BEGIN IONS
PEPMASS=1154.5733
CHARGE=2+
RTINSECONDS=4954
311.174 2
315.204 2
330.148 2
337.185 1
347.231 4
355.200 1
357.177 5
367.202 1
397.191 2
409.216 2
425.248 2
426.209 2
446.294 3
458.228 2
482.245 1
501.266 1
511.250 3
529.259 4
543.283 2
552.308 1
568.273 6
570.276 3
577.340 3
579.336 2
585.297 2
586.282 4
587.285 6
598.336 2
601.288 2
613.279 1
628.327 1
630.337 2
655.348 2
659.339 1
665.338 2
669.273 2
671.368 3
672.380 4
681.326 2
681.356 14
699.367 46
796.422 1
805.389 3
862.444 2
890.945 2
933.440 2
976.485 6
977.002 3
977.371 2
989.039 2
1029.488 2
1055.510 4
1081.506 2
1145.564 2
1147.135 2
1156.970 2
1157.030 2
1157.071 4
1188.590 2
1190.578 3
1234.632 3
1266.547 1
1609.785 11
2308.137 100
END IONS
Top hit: EAGVTAGLPDYIN(-17.03)GWGFMVVTK [unlikely, 35%]
Measured neutral mass: 2307.132 Da
Interpreted peaks: 347.231 (y3); 446.294 (y4); 577.340 (y5); 1234.632 (y11); 1609.785 (y14); 805.389 (y14++); 976.485 (y18++); 357.177 (b4); 458.228 (b5); 529.259 (b6); 586.282 (b7); 699.367 (b8); 796.422 (b9); 511.250 (b6-H2O); 568.273 (b7-H2O); 681.356 (b8-H2O); 501.266 (a6); 1145.564 (prec-H2O++); 2308.137 (prec)

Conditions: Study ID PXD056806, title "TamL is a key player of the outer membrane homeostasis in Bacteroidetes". Origin (species): Flavobacterium johnsoniae. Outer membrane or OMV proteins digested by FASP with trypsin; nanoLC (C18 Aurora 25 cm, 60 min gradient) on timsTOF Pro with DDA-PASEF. Digested with trypsin. Acquisition was done on timsTOF Pro.